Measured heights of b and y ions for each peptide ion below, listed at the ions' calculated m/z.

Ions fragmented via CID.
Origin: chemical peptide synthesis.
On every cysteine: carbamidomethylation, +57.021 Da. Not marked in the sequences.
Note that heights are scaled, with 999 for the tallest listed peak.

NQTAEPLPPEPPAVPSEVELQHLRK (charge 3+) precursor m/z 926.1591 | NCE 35
344.156;10 <b3> / 544.236;80 <b5>
668.373;50 <y11^2> / 717.907;10 <y12^2>
754.373;100 <b7> / 850.478;100 <y15^2>
851.426;70 <b8> / 948.479;20 <b9>
963.526;30 <y17^2> / 1012.052;909 <y18^2>
1068.594;30 <y19^2> / 1077.521;20 <b10>
1117.121;999 <y20^2> / 1181.642;160 <y21^2>
1217.160;100 <y22^2> / 1267.684;80 <y23^2>
1335.738;10 <y11> / 1441.732;10 <b14>

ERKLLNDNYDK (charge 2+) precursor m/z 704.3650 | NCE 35
262.140;118 <y2> / 425.203;88 <y3>
527.330;29 <b4> / 539.246;558 <y4>
631.312;999 <b10^2> / 639.844;441 <y10^2>
640.414;646 <b5> / 654.273;88 <y5>
754.457;88 <b6> / 768.316;88 <y6>
869.484;646 <b7> / 881.400;88 <y7>
983.527;88 <b8> / 994.484;59 <y8>
1122.579;88 <y9> / 1146.590;118 <b9>
1261.617;235 <b10>

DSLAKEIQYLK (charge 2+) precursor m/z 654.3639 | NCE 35
203.066;20 <b2> / 258.145;30 <b5^2>
260.197;190 <y2> / 316.150;210 <b3>
332.705;10 <y5^2> / 379.208;20 <b7^2>
387.187;190 <b4> / 397.226;30 <y6^2>
423.260;330 <y3> / 443.237;60 <b8^2>
461.274;150 <y7^2> / 496.792;250 <y8^2>
515.282;100 <b5> / 524.769;150 <b9^2>
551.319;230 <y4> / 553.334;270 <y9^2>
581.311;110 <b10^2> / 596.850;979 <y10^2>
644.325;420 <b6> / 664.403;260 <y5>
757.409;300 <b7> / 793.445;999 <y6>
885.468;390 <b8> / 921.540;789 <y7>
992.578;519 <y8> / 1048.531;450 <b9>
1105.662;40 <y9> / 1161.615;360 <b10>

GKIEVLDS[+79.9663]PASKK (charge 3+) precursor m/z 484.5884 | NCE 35
147.113;50 <y1> / 181.624;10 <y3^2>
186.124;230 <b2> / 214.629;30 <b4^2>
217.142;30 <y4^2> / 264.163;20 <b5^2>
265.668;230 <y5^2> / 275.208;40 <y2>
299.208;70 <b3> / 320.705;40 <b6^2>
349.168;160 <y6^2> / 362.240;70 <y3>
406.681;80 <y7^2> / 428.250;130 <b4>
433.277;150 <y4> / 461.718;80 <b8^2>
463.223;260 <y8^2> / 510.244;30 <b9^2>
512.757;180 <y9^2> / 527.319;230 <b5>
530.330;120 <y5> / 545.763;10 <b10^2>
577.279;120 <y10^2> / 589.279;10 <b11^2>
633.821;999 <y11^2> / 640.403;130 <b6>
653.326;40 <b12^2> / 697.328;100 <y6>
755.430;150 <b7> / 812.355;70 <y7>
922.428;20 <b8> / 925.439;10 <y8>
1024.507;10 <y9>

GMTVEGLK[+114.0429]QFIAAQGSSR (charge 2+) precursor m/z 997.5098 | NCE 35
349.183;40 <y3> / 389.185;60 <b4>
406.204;180 <y4> / 468.749;30 <y9^2>
518.228;80 <b5> / 529.769;80 <b9^2>
534.263;200 <y5> / 575.249;30 <b6>
603.303;20 <b10^2> / 605.300;470 <y6>
653.847;70 <y11^2> / 659.845;60 <b11^2>
676.337;999 <y7> / 688.333;170 <b7>
695.363;40 <b12^2> / 710.389;80 <y12^2>
738.900;80 <y13^2> / 789.421;440 <y8>
803.421;120 <y14^2> / 823.422;50 <b15^2>
852.955;140 <y15^2> / 866.938;140 <b16^2>
903.479;260 <y16^2> / 930.471;290 <b8>
936.490;480 <y9> / 968.999;280 <y17^2>
1058.530;170 <b9> / 1064.548;500 <y10>
1205.598;150 <b10> / 1306.686;310 <y11>
1318.682;490 <b11> / 1389.719;310 <b12>
1419.770;50 <y12> / 1460.757;160 <b13>
1476.792;320 <y13> / 1588.815;180 <b14>
1605.834;90 <y14> / 1645.837;50 <b15>
1732.869;80 <b16> / 1819.901;30 <b17>

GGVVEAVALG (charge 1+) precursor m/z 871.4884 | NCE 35
513.267;20 <b6> / 612.335;100 <b7>
683.372;240 <b8> / 796.456;999 <b9>

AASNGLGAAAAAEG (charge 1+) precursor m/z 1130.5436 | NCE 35
514.262;10 <b6> / 560.267;20 <y7>
571.283;10 <b7> / 617.289;70 <y8>
642.321;50 <b8> / 713.358;120 <b9>
730.373;30 <y9> / 784.395;220 <b10>
787.394;50 <y10> / 855.432;430 <b11>
901.437;40 <y11> / 926.469;549 <b12>
988.469;100 <y12> / 1055.512;999 <b13>

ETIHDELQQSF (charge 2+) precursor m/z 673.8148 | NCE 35
253.118;95 <y2> / 344.182;13 <b3>
363.159;67 <b6^2> / 381.177;81 <y3>
481.241;122 <b4> / 502.228;40 <y8^2>
509.235;432 <y4> / 547.759;162 <b9^2>
558.770;54 <y9^2> / 591.275;999 <b10^2>
596.267;40 <b5> / 609.293;122 <y10^2>
622.320;81 <y5> / 725.310;54 <b6>
751.362;27 <y6> / 838.394;122 <b7>
966.453;203 <b8> / 1094.511;203 <b9>
1181.543;27 <b10> / 1217.580;27 <y10>